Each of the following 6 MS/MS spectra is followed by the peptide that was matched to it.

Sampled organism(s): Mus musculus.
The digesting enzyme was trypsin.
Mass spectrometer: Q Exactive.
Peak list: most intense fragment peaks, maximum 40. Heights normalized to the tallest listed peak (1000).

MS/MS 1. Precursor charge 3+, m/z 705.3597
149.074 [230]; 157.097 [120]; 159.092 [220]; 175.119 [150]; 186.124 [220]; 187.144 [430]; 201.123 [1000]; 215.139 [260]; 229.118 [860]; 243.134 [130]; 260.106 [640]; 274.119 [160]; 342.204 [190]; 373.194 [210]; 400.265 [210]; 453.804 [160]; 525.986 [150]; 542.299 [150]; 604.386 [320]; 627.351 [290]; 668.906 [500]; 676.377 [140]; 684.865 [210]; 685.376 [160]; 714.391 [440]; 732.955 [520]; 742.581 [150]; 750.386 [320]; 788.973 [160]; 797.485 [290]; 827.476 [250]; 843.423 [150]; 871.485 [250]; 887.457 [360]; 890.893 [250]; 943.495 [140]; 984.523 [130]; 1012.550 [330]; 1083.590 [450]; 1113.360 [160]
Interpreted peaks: y(1) at 175.119; y(3) at 400.265; y(7) at 714.391; y(8) at 827.476; y(10) at 1012.550; y(11) at 1083.590; y(11)^2+ at 542.299; y(13)^2+ at 627.351; y(14)^2+ at 684.865; y(15)^2+ at 750.386; y(16)^2+ at 843.423; b(2) at 229.118; b(3) at 342.204; a(2) at 201.123; internal-SW at 274.119; imm(W) at 159.092
Interpretation: DLLSWMDGIAGQIGAADKPR
Confidence in the match: high, 99%
Mods: none; Elemental formula: C92H148N26O29S; Precursor mass error: -2.5 ppm; Bonds covered: 12 of 19; From protein: Spectrin beta chain (Sptbn4, Q8VIE5)

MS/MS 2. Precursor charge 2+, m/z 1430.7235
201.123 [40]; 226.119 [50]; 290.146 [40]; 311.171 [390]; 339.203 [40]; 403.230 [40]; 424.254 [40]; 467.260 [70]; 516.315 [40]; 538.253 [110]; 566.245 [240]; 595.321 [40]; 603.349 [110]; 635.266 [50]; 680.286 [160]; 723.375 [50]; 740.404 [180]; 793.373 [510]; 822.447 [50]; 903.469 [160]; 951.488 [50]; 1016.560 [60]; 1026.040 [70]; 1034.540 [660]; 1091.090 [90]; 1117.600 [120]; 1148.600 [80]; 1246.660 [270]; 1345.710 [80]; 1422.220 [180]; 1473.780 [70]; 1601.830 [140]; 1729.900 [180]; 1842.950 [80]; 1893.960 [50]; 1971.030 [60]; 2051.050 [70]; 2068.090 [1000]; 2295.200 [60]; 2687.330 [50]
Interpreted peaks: y(2) at 290.146; y(3) at 403.230; y(4) at 516.315; y(5) at 603.349; y(6) at 740.404; y(7) at 903.469; y(8) at 1016.560; y(9) at 1117.600; y(10) at 1246.660; y(11) at 1345.710; y(12) at 1473.780; y(13) at 1601.830; y(14) at 1729.900; y(15) at 1842.950; y(16) at 1971.030; y(17) at 2068.090; y(17)^2+ at 1034.540; y(18)^2+ at 1091.090; y(19) at 2295.200; b(5) at 566.245; b(6) at 680.286; b(7) at 793.373; y(6)-NH3 at 723.375; y(17)-NH3 at 2051.050; y(17)-NH3^2+ at 1026.040; a(5) at 538.253; precursor-NH3^2+ at 1422.220; internal-SL at 201.123; internal-PQ at 226.119; internal-PVN at 311.171; internal-IPQ at 339.203; internal-PVNI at 424.254; internal-PQLQ at 467.260; internal-PQLQQ at 595.321
Interpretation: [-17.0265]-QEEPVNIPQLQQQVETLYHSLLDR
Confidence in the match: high, 99%
Mods: cyclisation to pyroglutamate on the N-terminus; Elemental formula: C126H198N34O42; Precursor mass error: -2.7 ppm; Bonds covered: 18 of 23; From protein: Spectrin alpha chain, erythrocytic 1 (Spta1, P08032)

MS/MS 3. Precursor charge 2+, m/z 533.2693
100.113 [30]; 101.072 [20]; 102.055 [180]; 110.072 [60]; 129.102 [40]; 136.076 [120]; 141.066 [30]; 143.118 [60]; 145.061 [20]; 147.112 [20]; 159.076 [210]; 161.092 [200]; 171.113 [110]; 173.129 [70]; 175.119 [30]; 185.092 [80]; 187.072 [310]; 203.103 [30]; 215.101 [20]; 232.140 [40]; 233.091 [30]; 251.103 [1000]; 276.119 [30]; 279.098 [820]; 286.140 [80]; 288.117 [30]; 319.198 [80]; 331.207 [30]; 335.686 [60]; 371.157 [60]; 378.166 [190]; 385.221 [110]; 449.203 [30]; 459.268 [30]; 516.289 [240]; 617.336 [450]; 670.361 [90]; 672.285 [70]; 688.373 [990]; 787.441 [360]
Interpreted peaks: y(1) at 175.119; y(2) at 232.140; y(3) at 331.207; y(4) at 459.268; y(5) at 516.289; y(6) at 617.336; y(7) at 688.373; y(8) at 787.441; b(2) at 279.098; b(3) at 378.166; b(4) at 449.203; y(7)-H2O at 670.361; y(7)-H2O^2+ at 335.686; y(8)-H2O^2+ at 385.221; a(2) at 251.103; internal-TG-H2O at 141.066; internal-VA-CO at 143.118; internal-TG at 159.076; internal-VA at 171.113; imm(Q) at 101.072; imm(Y) at 136.076
Interpretation: DYVATGQVGR
Confidence in the match: high, 99%
Mods: none; Elemental formula: C45H72N14O16; Precursor mass error: -1.0 ppm; Bonds covered: 8 of 9

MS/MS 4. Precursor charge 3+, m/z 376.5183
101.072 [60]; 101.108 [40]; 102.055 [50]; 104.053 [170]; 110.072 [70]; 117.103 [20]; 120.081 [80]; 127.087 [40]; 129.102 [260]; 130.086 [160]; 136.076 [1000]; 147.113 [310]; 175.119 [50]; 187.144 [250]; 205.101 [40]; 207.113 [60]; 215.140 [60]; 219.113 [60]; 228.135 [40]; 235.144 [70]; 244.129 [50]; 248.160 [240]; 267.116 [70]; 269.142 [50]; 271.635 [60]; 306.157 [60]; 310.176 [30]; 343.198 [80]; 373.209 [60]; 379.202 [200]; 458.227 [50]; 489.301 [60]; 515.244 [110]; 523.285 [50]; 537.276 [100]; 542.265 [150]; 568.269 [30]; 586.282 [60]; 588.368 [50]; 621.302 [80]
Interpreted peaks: y(1) at 147.113; y(2) at 248.160; y(3) at 379.202; y(4) at 542.265; y(4)^2+ at 271.635; b(2) at 244.129; b(3) at 343.198; b(4) at 458.227; b(5) at 515.244; b(6) at 586.282; y(1)-H2O at 129.102; y(1)-NH3 at 130.086; b(6)-H2O at 568.269; a(1) at 101.108; imm(M) at 104.053; imm(Y) at 136.076
Interpretation: KDVDGAYMTK
Confidence in the match: high, 99%
Mods: none; Elemental formula: C48H78N12O17S; Precursor mass error: +0.2 ppm; Bonds covered: 8 of 9; From protein: Keratin, type II cytoskeletal 1 (KRT1, P04264)

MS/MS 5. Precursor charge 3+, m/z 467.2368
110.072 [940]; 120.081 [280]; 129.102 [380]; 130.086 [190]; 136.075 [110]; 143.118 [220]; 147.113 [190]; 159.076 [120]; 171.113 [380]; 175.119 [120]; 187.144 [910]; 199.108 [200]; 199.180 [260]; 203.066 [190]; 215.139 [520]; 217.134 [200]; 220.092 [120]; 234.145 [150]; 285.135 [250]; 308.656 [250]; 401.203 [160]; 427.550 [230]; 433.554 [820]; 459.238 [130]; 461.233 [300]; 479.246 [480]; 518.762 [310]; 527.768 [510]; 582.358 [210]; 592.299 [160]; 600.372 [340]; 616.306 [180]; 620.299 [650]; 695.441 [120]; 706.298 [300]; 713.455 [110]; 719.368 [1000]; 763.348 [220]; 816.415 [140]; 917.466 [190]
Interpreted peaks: y(1) at 147.113; y(2) at 234.145; y(5) at 479.246; y(6) at 616.306; y(6)^2+ at 308.656; y(8) at 816.415; y(9) at 917.466; y(9)^2+ at 459.238; y(10)^2+ at 527.768; y(11)^3+ at 401.203; y(12)^3+ at 433.554; b(2) at 199.108; b(8)^2+ at 461.233; y(1)-H2O at 129.102; y(1)-NH3 at 130.086; y(10)-H2O^2+ at 518.762; y(11)-H2O^2+ at 592.299; a(2) at 171.113; imm(H) at 110.072; imm(F) at 120.081
Interpretation: TPFHTSLHSGTSK
Confidence in the match: high, 99%
Mods: none; Elemental formula: C61H94N18O20; Precursor mass error: -0.4 ppm; Bonds covered: 9 of 12; From protein: Dematin (Dmtn, Q9WV69)

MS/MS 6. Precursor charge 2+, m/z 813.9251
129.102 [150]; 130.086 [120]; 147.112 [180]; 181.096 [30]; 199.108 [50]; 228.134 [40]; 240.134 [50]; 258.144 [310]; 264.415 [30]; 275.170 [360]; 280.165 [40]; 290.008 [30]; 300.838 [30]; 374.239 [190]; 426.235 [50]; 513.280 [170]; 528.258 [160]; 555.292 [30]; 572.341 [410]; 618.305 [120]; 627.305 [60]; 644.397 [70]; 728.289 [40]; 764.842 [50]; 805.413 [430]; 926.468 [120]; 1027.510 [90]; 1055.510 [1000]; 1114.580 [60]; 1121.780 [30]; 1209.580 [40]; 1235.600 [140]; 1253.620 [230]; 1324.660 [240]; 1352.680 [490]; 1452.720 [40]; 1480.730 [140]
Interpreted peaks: y(1) at 147.112; y(2) at 275.170; y(3) at 374.239; y(5) at 572.341; y(11) at 1114.580; b(4) at 513.280; b(9) at 926.468; b(10) at 1055.510; b(10)^2+ at 528.258; b(12) at 1253.620; b(12)^2+ at 627.305; b(13) at 1352.680; b(14) at 1480.730; y(1)-H2O at 129.102; y(1)-NH3 at 130.086; y(2)-NH3 at 258.144; b(12)-H2O at 1235.600; b(12)-H2O^2+ at 618.305; a(10) at 1027.510; precursor-NH3^2+ at 805.413; internal-PT-H2O at 181.096; internal-PT at 199.108; internal-NL at 228.134; internal-PTVQ at 426.235
Interpretation: ENLRPASSAEPTVQK
Confidence in the match: fairly high, 90%
Mods: none; Elemental formula: C68H115N21O25; Precursor mass error: -1.0 ppm; Bonds covered: 6 of 14; From protein: Junctophilin-3 (Jph3, Q9ET77)